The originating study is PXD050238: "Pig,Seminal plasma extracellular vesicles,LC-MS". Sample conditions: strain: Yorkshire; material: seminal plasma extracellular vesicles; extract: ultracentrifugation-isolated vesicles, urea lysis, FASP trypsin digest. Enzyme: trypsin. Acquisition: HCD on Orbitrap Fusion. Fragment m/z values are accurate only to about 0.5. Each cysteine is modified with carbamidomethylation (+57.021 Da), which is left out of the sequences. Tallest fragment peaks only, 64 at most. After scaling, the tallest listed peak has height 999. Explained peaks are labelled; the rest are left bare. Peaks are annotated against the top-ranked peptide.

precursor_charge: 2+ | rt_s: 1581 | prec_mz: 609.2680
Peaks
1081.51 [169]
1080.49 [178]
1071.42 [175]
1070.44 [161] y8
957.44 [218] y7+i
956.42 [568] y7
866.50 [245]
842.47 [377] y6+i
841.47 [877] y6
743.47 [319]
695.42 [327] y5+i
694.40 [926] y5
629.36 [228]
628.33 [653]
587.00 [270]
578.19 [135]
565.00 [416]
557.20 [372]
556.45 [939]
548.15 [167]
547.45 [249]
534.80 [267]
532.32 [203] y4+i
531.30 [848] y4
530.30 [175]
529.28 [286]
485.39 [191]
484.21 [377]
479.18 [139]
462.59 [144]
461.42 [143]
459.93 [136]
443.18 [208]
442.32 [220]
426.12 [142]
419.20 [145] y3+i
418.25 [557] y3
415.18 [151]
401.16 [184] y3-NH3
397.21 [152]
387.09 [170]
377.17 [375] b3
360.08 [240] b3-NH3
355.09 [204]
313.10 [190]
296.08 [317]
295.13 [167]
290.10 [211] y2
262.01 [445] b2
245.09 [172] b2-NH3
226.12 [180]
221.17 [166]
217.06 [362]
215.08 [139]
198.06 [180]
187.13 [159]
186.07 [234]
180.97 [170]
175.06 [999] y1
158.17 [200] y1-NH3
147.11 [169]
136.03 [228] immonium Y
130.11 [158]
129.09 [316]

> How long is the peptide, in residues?
The peptide is 9 residues long.

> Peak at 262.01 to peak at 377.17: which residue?
Difference 115.16, in line with aspartate (D) (residue mass 115.03).

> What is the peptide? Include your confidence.
M(ox)NDFYIQDR
Estimated confidence: 99%

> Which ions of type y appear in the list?
y1, y2, y3, y4, y5, y6, y7 and y8.